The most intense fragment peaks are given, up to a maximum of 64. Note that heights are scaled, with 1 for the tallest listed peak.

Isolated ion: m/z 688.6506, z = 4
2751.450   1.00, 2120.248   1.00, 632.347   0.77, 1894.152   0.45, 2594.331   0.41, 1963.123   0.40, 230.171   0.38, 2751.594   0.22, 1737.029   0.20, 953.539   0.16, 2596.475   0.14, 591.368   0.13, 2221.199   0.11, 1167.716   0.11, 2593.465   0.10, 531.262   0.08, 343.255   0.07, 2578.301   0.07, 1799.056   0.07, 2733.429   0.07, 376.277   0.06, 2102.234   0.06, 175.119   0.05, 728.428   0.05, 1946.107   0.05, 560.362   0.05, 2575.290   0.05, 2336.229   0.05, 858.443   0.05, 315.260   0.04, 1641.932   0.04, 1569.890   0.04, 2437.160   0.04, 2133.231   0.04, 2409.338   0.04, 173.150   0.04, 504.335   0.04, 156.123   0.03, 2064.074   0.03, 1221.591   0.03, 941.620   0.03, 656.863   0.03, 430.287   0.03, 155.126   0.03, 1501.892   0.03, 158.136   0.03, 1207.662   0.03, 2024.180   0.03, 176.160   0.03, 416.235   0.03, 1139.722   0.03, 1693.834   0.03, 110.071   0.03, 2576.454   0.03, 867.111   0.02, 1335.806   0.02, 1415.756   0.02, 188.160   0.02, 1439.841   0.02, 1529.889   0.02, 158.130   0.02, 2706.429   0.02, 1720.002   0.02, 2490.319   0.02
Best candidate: (+229.16)-LSSDPEPK(+229.16)K(+229.16)EPAGHSQK(+229.16)
Est. probability: 0.99
Modifications: a TMT 6/10/11-plex tag on the N-terminus, a TMT 6/10/11-plex tag on K8, a TMT 6/10/11-plex tag on K9 and a TMT 6/10/11-plex tag on K17 | Chemical formula: C110[13C]16H207N27[15N]4O36 | Calculated mass: 2750.5738 Da | Mass error: -0.2 ppm | Intensity explained: 51% | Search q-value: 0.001 | Species: Homo sapiens
Ions assigned:
y13 2120.25
b4 632.35
y11 1894.15
cleaved tag 230.17
precursor 2751.59
y7 953.54
y3 591.37
PEPK(+229.16)K(+229.16)E internal 1167.72
b1 343.26
b10 1799.06
y1 376.28
y13-H2O 2102.23
y4 728.43
b6 858.44
a1 315.26
y16 2409.34
y2 504.34
EPK(+229.16)K(+229.16) internal 941.62
b2 430.29
b13 2024.18
imm(H) 110.07
y9 1439.84

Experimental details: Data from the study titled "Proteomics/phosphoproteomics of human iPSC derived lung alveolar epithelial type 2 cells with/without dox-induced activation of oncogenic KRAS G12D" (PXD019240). Sampled organism(s): Homo sapiens. Sample details: strain: iPSC line with NKX2-1 GFP and SFTPC tdTomato reporters; material: iPSC-derived alveolar epithelial type 2 cells; genotype: doxycycline-inducible KRAS G12D in AAVS1; extract: whole proteome; tmt mix: doxycycline vs vehicle. The proteins were cleaved with trypsin. Mass spectrometer: Q Exactive HF-X. Peaks come from MaxQuant's processed lists, in which most multiply charged fragments are given as 1+.